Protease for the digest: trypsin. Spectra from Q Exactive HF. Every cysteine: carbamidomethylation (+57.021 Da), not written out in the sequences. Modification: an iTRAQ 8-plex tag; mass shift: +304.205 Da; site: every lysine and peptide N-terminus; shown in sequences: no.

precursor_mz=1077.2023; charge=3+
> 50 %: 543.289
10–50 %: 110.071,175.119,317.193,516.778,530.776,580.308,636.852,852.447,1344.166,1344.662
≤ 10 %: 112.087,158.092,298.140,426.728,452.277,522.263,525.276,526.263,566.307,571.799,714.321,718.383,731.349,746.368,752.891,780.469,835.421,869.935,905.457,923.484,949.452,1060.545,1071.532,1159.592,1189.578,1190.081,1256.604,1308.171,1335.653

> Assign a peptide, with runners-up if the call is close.
FREDAHVLYSSEAFPTNFRDPEAAR - 99%

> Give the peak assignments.
* 110.071 = imm H
* 112.087 = imm R-NH3
* 158.092 = y1-NH3
* 175.119 = y1
* 298.140 = int. PEA
* 317.193 = y3
* 426.728 = b4^2+
* 452.277 = b1
* 522.263 = b6-NH3^2+
* 525.276 = y5-H2O
* 526.263 = y5-NH3
* 530.776 = b6^2+
* 543.289 = y5
* 571.799 = b7-NH3^2+
* 580.308 = b7^2+
* 636.852 = b8^2+
* 718.383 = b9^2+
* 731.349 = int. PTNFRD
* 746.368 = y13^2+
* 752.891 = b10-H2O^2+
* 835.421 = b4-NH3
* 852.447 = b4
* 869.935 = b12^2+
* 905.457 = b13^2+
* 923.484 = b5
* 1060.545 = b6
* 1071.532 = precursor-NH3^3+
* 1189.578 = y21^2+
* 1190.081 = y21^2+ isotope
* 1256.604 = y11-NH3
* 1335.653 = b20-NH3^2+
* 1344.166 = b20^2+
* 1344.662 = b20^2+ isotope